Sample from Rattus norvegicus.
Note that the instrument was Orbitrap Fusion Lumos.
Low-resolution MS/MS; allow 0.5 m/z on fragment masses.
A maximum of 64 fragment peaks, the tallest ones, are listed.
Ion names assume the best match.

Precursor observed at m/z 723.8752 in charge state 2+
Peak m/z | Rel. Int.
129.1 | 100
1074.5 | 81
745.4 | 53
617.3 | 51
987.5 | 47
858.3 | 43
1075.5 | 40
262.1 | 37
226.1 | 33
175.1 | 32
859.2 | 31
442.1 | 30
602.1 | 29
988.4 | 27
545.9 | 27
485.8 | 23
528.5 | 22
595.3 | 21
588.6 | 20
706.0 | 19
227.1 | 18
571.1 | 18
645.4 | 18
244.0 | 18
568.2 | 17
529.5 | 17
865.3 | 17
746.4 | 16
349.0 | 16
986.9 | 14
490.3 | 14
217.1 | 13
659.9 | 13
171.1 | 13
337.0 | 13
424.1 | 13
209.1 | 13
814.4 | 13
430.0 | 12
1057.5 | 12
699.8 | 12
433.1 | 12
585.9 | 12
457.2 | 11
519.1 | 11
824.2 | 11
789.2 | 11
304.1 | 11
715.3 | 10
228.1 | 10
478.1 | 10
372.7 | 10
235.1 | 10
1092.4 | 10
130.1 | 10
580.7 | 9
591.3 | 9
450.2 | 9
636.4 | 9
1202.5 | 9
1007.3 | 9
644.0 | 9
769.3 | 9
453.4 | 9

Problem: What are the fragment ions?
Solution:
* 175.1 = y1+ +R
* 304.1 = y2+ +E
* 617.3 = y5+ +AEL
* 745.4 = y6+ +K
* 858.3 = y7+ +L
* 987.5 = y8+ +E
* 1074.5 = y9+ +S
* 1202.5 = y10+ +K
* 442.1 = b4-H2O+
* 217.1 = a2+
* 746.4 = y6+ isotope
* 988.4 = y8+ isotope
* 1075.5 = y9+ isotope

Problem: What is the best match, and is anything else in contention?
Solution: (+42.01)-SDKSELKAELER
Posterior probability: 99%

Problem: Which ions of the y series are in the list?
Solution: y1, y2, y5, y6, y7, y8, y9 and y10.